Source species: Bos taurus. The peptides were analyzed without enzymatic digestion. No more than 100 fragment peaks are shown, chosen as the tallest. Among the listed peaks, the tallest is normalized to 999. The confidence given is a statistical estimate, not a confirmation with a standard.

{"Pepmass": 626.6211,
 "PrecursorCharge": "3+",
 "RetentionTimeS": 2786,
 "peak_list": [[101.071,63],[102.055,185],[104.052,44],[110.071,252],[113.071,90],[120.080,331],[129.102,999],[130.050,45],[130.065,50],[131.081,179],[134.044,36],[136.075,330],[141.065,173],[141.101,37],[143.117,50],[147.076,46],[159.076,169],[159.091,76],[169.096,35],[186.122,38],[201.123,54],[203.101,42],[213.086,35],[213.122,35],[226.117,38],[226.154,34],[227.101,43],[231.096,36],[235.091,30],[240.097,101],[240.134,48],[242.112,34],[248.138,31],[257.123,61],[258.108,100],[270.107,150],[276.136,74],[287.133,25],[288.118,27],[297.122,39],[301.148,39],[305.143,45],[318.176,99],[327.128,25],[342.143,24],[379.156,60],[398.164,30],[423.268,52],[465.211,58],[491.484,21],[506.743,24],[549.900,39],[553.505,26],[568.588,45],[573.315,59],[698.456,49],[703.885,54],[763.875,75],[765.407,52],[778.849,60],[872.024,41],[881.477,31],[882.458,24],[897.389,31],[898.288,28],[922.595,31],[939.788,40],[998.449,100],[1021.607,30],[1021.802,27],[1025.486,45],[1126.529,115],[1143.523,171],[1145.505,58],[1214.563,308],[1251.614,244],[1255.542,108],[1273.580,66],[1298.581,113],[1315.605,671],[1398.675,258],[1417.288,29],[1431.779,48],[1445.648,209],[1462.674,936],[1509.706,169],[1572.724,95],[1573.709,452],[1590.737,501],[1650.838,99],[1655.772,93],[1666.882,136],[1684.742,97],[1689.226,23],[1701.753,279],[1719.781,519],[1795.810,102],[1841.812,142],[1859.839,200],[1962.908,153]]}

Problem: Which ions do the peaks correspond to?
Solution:
* 318.18 = y3
* 465.21 = y4
* 506.74 = y8²⁺
* 1143.52 = y9
* 1214.56 = y10
* 1315.61 = y11
* 1462.67 = y12
* 1590.74 = y13
* 1719.78 = y14
* 159.08 = b2
* 288.12 = b3
* 301.15 = y3-NH3
* 1251.61 = y11-CH4SO
* 1298.58 = y11-NH3
* 1398.68 = y12-CH4SO
* 1445.65 = y12-NH3
* 1572.72 = y13-H2O
* 1573.71 = y13-NH3
* 1655.77 = y14-CH4SO
* 1701.75 = y14-H2O
* 141.07 = b2-H2O
* 270.11 = b3-H2O
* 398.16 = b4-H2O
* 131.08 = a2
* 203.10 = int. TE-CO
* 213.09 = int. TE-H2O
* 231.10 = int. TE
* 240.10 = int. EQ-H2O
* 258.11 = int. EQ
* 276.14 = int. M(ox)K
* 101.07 = imm. Q
* 102.06 = imm. E
* 104.05 = imm. M
* 120.08 = imm. F
* 136.08 = imm. Y

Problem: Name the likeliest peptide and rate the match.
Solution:
* GTEQFTAMRDLYM(ox)KNG, secure

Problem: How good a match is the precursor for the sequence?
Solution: Against the calculated m/z of 626.6222, the error is -1.8 ppm.